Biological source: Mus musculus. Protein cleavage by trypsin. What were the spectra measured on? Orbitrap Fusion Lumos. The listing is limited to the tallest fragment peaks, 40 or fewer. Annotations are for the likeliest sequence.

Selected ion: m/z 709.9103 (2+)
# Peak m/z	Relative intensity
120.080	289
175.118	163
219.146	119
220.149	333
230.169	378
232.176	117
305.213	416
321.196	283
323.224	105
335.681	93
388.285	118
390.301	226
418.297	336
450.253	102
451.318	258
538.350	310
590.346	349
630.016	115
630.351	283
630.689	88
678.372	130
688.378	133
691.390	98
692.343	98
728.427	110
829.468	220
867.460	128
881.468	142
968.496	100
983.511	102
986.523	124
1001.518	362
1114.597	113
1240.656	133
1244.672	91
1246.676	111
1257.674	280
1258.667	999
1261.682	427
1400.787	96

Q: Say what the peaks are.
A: 305.213 (intact tag); 1001.518 (y6); 590.346 (b3); 418.297 (b1); 538.350 (y2); 451.318 (y1); 390.301 (a1); 829.468 (y4); 881.468 (b5); 728.427 (y3); 983.511 (y6-18); 968.496 (b6); 691.390 (b4)

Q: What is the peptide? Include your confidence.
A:
1. [TMTpro]-IGDTW[Trp->Kynurenin]SK[TMTpro] (fairly high)

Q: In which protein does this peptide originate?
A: Fibronectin (Fn1, P11276), residues 243 to 249.

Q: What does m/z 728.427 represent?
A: The ion y3 accounts for m/z 728.427: the last 3 residues (WSK), charge 1+.

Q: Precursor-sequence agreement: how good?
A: The theoretical value, m/z 709.9104, yields a relative error of -0.1 ppm.